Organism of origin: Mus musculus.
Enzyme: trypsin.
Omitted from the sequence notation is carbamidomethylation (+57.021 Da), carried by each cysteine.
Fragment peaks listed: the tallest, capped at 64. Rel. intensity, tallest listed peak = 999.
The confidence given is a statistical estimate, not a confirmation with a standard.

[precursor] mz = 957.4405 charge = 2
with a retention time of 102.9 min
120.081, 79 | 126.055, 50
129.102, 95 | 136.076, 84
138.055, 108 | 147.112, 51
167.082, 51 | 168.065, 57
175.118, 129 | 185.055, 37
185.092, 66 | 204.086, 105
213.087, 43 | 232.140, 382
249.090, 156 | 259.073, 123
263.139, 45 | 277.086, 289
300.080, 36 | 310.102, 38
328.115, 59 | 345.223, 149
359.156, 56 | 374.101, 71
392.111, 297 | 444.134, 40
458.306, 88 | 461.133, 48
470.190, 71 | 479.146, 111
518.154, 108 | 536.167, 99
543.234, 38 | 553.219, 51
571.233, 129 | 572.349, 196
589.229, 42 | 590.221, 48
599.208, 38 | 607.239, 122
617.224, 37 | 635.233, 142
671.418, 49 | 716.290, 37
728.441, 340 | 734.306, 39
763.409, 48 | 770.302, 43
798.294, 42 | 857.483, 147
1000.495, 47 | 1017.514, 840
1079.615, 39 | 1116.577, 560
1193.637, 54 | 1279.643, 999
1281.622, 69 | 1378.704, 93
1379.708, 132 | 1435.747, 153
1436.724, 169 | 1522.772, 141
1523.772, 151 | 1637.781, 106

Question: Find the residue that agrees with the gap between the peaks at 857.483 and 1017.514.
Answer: The gap comes to 160.031. The residue that fits is cysteine (C) with carbamidomethylation, residue mass 160.031.

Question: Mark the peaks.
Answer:
  175.118 y(1) +R
  232.140 y(2) +G
  345.223 y(3) +I
  458.306 y(4) +L
  572.349 y(5) +N
  671.418 y(6) +V
  728.441 y(7) +G
  857.483 y(8) +E
  1017.514 y(9) +C
  1116.577 y(10) +V
  1279.643 y(11) +Y
  1378.704 y(12) +V
  1435.747 y(13) +G
  1522.772 y(14) +S
  1637.781 y(15) +D
  277.086 b(2) +M(ox)E
  392.111 b(3) +D
  479.146 b(4) +S
  536.167 b(5) +G
  635.233 b(6) +V
  798.294 b(7) +Y
  1000.495 y(9)-NH3
  213.087 b(2)-CH4SO
  259.073 b(2)-H2O
  328.115 b(3)-CH4SO
  374.101 b(3)-H2O
  461.133 b(4)-H2O
  518.154 b(5)-H2O
  571.233 b(6)-CH4SO
  617.224 b(6)-H2O
  249.090 a(2)
  607.239 a(6)
  770.302 a(7)
  263.139 int. VY
  359.156 int. DSGV
  136.076 imm(Y)
  1379.708 y(12) isotope
  1523.772 y(14) isotope

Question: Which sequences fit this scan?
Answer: M(ox)EDSGVYVCEGVNLIGR (prob. 0.99)

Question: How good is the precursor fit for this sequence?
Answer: The error is +0.3 ppm relative to the theoretical m/z of 957.4402.

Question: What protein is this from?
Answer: Vascular cell adhesion protein 1 (Vcam1, P29533), residues 283 to 299; it is shared, with other genes numbering 1.

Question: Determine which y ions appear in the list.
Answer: y1, y2, y3, y4, y5, y6, y7, y8, y9, y10, y11, y12, y13, y14 and y15.